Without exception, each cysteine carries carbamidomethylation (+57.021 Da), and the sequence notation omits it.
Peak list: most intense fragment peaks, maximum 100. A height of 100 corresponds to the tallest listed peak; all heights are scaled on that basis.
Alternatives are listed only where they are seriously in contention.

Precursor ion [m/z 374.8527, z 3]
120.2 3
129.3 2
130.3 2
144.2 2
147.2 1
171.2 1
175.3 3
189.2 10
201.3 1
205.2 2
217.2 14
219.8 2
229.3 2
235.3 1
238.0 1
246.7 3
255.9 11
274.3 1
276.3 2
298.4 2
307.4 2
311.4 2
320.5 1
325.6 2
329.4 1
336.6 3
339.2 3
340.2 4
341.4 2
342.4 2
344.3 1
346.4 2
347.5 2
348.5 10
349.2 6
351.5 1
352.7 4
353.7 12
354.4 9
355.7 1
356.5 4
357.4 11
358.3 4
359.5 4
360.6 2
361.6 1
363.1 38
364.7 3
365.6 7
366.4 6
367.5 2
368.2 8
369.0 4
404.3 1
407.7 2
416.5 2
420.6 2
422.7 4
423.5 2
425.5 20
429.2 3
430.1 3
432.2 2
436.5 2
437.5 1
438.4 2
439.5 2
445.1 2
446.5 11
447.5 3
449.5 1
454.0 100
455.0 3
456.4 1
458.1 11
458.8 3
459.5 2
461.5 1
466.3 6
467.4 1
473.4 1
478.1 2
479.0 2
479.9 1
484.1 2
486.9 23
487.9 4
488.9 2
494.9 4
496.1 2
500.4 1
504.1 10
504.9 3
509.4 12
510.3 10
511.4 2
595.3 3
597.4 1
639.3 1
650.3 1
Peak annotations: 189.2: a2, 217.2: b2, 255.9: y4++ or b3-H2O, 425.5: y7++, 454.0: y8++, 504.1: y9++
Best candidate: DTGPIEPEHK
Confidence: probable, 90%
Mods: none
Chemical formula: C48H75N13O18
Calculated mass: 1121.5353 Da
Neutral mass: 1121.536 Da
Order not shown by the fragments: P4-K10

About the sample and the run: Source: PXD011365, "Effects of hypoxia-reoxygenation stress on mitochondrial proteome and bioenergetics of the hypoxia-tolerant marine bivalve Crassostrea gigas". Source organism: Magallana gigas. Experimental condition: material: gill mitochondria; extract: phosphoprotein-enriched mitochondrial proteins. Proteins were proteolysed with trypsin. Fragment tolerance: 0.5 m/z.